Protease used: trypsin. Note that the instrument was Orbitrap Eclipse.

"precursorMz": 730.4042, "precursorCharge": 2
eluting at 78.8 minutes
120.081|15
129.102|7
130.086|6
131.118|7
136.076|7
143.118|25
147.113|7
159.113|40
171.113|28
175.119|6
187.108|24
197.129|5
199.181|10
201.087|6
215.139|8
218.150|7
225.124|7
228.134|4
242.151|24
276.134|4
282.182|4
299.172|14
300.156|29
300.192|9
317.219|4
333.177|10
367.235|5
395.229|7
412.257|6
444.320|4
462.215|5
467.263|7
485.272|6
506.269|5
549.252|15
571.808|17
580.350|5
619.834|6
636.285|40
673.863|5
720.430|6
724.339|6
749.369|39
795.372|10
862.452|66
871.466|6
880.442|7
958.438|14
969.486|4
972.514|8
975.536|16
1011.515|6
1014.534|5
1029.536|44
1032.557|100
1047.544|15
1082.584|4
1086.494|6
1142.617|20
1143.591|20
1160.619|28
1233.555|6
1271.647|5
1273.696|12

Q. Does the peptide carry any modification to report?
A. No, there is none to report.

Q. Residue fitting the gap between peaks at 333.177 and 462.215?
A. gap=129.038; residue=glutamate (E); residue mass=129.043

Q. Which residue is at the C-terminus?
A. Lysine (K).

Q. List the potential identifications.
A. SVLQGILLSSEGEK, 99%

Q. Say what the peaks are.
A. 147.11 y1, 333.18 y3, 462.22 y4, 549.25 y5, 636.29 y6, 749.37 y7, 862.45 y8, 975.54 y9, 1032.56 y10, 1160.62 y11, 1273.70 y12, 187.11 b2, 300.19 b3, 485.27 b5, 129.10 y1-H2O, 130.09 y1-NH3, 1143.59 y11-NH3, 571.81 y11-H2O²⁺, 282.18 b3-H2O, 467.26 b5-H2O, 580.35 b6-H2O, 159.11 a2, 143.12 int(GI-CO), 171.11 int(GI), 242.15 int(LQ), 299.17 int(LQG), 412.26 int(LQGI)

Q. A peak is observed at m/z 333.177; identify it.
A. It is y3 at m/z 333.177: the last 3 residues (GEK), charge 1+.

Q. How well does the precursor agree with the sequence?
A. The error is +0.6 ppm relative to the theoretical m/z of 730.4038.

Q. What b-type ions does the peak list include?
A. b2, b3 and b5.

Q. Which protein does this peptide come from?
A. Sugar phosphate transporter domain-containing protein (KIW84_053705, A0A9D4WVT7, Pisum sativum), residues 274 to 287; the same sequence is also encoded elsewhere (other genes: 3).